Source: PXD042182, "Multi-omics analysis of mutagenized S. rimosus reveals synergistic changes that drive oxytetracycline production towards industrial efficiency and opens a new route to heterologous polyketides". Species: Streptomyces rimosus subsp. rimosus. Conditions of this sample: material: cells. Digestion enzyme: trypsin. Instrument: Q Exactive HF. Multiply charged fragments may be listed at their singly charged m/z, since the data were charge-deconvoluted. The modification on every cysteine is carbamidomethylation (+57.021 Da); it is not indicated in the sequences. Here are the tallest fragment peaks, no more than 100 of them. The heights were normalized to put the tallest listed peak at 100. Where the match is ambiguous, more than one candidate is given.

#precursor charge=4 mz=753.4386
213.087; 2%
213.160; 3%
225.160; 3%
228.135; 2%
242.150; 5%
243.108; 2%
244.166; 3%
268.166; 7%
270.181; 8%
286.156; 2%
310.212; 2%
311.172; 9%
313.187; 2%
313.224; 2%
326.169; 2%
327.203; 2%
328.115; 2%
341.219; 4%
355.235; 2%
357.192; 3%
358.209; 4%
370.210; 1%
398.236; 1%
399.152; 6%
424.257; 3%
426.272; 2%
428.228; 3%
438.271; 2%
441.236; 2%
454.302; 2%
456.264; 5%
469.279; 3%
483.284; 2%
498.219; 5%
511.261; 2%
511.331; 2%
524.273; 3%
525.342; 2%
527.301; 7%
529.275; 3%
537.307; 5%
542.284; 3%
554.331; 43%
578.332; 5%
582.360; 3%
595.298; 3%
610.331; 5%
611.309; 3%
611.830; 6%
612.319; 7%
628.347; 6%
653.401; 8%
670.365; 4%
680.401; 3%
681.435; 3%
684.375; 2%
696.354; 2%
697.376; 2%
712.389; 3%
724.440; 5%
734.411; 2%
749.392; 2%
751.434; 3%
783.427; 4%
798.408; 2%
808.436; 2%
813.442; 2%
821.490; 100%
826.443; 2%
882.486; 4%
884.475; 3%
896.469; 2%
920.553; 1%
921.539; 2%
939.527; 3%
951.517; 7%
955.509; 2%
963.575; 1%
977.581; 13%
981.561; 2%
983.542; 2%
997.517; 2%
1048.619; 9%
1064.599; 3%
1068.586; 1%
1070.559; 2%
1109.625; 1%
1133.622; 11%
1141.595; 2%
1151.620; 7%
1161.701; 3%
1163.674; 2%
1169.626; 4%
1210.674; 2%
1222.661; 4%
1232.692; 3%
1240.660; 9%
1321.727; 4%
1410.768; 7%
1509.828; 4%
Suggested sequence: VAVWATPTLETAVAVVGALLAGVPAVPVNPK
Confidence: confident
Could also be: none
Modifications: none | Monoisotopic mass: 3009.7267 Da | Backbone bonds with an ion: 21 of 30 | Organism: Streptomyces rimosus | Precursor neutral mass: 3009.725 Da
What each peak is:
y2: 244.166
y3: 358.209
y5: 554.331
y6: 653.401
y6(2+): 327.203
y7: 724.440
y8: 821.490
y9: 920.553
y10: 977.581
y11: 1048.619
y12: 1161.701
b3: 270.181
b4: 456.264
b5: 527.301
b6: 628.347
b8: 826.443
b9: 939.527
b10: 1068.586
b11: 1169.626
b12: 1240.660
b14: 1410.768
b15: 1509.828
y5-NH3: 537.307
y21-NH3(2+): 963.575
b6-H2O: 610.331
b8-H2O: 808.436
b11-H2O: 1151.620
b12-H2O: 1222.661
b13-H2O: 1321.727
int(VGA): 228.135
int(AVA): 242.150
int(VPA): 268.166
int(VW): 286.156
int(PVN): 311.172
int(AVAV): 341.219
int(GALL): 355.235
int(AVW): 357.192
int(AVWA): 428.228
int(PTLE): 441.236
int(PTLET): 542.284
int(PAVPVN): 578.332